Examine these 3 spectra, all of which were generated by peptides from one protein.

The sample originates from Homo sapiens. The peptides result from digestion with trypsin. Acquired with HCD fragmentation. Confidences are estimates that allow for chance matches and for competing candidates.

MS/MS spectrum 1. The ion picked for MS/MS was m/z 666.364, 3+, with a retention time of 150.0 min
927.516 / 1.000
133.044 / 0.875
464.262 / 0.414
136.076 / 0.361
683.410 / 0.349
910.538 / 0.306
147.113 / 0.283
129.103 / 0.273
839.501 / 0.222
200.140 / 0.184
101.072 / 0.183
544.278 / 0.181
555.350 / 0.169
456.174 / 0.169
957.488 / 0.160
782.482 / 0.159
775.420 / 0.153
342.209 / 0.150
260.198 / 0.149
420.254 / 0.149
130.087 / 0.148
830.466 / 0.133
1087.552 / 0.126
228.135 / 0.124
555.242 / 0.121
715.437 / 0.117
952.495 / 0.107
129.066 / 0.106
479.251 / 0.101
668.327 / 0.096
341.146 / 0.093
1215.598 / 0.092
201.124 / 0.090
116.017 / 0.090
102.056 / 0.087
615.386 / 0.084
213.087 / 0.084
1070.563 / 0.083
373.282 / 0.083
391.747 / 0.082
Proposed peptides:
1) KIEALQVGAC[Carbamidomethyl]PDQDVLLK (prob. 99%)
Ion assignments:
101.072: Imm-Q
102.056: Imm-E
129.066: internal GA
129.103: y1-H2O
130.087: y1-NH3
133.044: Imm-C(cam)
147.113: y1
200.140: internal QV-CO
213.087: internal PD
228.135: internal QV
260.198: y2
341.146: internal PDQ
342.209: b6(2+)
373.282: y3
391.747: b7(2+)
420.254: b8(2+)
456.174: internal PDQD
464.262: y8(2+)
544.278: y9(2+)
555.242: internal PDQDV
555.350: b5
668.327: internal PDQDVL
683.410: b6
715.437: y6
782.482: b7
830.466: y7
839.501: b8
910.538: b9
927.516: y8
1070.563: b10
1087.552: y9
1215.598: y11

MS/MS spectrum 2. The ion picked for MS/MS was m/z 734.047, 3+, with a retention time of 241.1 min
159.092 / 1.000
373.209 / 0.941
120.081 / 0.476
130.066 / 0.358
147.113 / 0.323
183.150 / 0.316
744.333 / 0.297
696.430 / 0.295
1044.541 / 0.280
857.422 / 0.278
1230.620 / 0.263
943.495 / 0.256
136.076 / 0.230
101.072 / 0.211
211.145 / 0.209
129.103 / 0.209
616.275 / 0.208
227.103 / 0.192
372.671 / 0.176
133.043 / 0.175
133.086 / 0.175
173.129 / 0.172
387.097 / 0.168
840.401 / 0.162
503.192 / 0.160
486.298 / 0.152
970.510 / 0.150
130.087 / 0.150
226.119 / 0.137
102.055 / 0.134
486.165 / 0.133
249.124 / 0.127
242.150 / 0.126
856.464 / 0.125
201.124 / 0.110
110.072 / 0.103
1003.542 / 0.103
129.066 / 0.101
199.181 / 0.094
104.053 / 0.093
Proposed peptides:
1) QC[Carbamidomethyl]DVLQLLWTSC[Carbamidomethyl]PILPEK (prob. 99%)
Ion assignments:
101.072: a1
102.055: Imm-E
129.103: y1-H2O
130.066: y2-NH3(2+)
130.087: y1-NH3
133.043: Imm-C(cam)
147.113: y1
159.092: Imm-W
183.150: internal PI-CO
211.145: internal PI
227.103: internal PE
242.150: internal LQ
373.209: y3
387.097: b3-NH3
486.165: b4-NH3
486.298: y4
503.192: b4
616.275: b5
696.430: y6
744.333: b6
840.401: b7-NH3
856.464: y7
857.422: b7
943.495: y8
970.510: b8
1044.541: y9
1230.620: y10

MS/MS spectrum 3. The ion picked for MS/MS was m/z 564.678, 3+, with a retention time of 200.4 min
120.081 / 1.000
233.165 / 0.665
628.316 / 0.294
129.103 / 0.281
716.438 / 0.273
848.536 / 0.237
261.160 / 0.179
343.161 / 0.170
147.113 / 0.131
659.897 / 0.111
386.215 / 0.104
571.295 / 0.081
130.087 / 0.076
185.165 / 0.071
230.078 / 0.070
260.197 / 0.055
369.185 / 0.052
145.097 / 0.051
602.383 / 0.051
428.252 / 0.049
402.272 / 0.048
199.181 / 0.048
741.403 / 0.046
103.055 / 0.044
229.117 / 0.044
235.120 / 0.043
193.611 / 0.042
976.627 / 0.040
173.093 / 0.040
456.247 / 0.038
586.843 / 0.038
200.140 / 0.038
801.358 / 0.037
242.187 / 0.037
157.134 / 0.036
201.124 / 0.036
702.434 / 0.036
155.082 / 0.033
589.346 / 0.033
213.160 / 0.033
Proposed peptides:
1) FILDNLKPHLVAALK (prob. 99%)
Ion assignments:
120.081: Imm-F
129.103: y1-H2O
130.087: y1-NH3
147.113: y1
185.165: internal LV-CO
201.124: internal LD-CO
213.160: internal LV
229.117: internal LD
230.078: internal DN
233.165: a2
235.120: internal PH
242.187: y2-H2O
260.197: y2
261.160: b2
343.161: internal LDN
402.272: y4
456.247: internal ILDN
589.346: internal PHLVAA
602.383: y11(2+)
659.897: y12(2+)
716.438: y13(2+)
848.536: y8
976.627: y9

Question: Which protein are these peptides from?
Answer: Sacsin (SACS, Q9NZJ4).